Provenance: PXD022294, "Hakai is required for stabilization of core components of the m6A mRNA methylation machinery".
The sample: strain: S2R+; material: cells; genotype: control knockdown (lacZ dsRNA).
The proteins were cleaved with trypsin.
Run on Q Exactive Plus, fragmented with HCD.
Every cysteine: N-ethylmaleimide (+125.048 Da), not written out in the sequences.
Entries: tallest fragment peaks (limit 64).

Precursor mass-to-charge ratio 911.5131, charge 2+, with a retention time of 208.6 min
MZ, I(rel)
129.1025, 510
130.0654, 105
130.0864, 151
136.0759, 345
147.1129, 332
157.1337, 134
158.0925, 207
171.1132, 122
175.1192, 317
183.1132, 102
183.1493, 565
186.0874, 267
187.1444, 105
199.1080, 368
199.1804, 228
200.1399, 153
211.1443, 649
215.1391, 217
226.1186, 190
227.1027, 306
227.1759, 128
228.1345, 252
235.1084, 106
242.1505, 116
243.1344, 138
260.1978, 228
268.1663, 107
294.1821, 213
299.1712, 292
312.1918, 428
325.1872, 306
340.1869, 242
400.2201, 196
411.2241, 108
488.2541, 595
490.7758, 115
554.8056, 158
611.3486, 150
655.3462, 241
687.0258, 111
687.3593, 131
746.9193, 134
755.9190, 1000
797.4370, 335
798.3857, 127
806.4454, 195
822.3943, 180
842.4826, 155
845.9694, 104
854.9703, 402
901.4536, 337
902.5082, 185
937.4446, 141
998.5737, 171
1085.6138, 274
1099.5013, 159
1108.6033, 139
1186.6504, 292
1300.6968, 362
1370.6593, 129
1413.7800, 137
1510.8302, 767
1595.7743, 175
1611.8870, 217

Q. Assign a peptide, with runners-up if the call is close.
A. IPTPLNTSGVQLICLK, 99%

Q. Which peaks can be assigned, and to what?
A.
mz,ion
129.1025,y1-H2O
130.0864,y1-NH3
147.1129,y1
171.1132,internal PT-CO
183.1493,a2
199.1080,internal PT
199.1804,internal LI-CO
200.1399,internal LN-CO
211.1443,b2
227.1759,internal LI
228.1345,internal LN
242.1505,internal QL
260.1978,y2
294.1821,b3-H2O
312.1918,b3
325.1872,internal PLN
488.2541,y3
746.9193,y13-H2O^2
755.9190,y13^2
797.4370,y14-H2O^2
806.4454,y14^2
842.4826,y6
845.9694,y15-H2O^2
854.9703,y15^2
902.5082,parent-H2O^2
998.5737,y8
1085.6138,y9
1108.6033,b11
1186.6504,y10
1300.6968,y11
1413.7800,y12
1510.8302,y13
1611.8870,y14

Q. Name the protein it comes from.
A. Adaptor protein complex 2, mu subunit, isoform A (AP-2mu, O62530), residues 326 to 341.

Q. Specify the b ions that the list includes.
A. b2, b3 and b11.

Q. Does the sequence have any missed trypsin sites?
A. Missed sites: 0.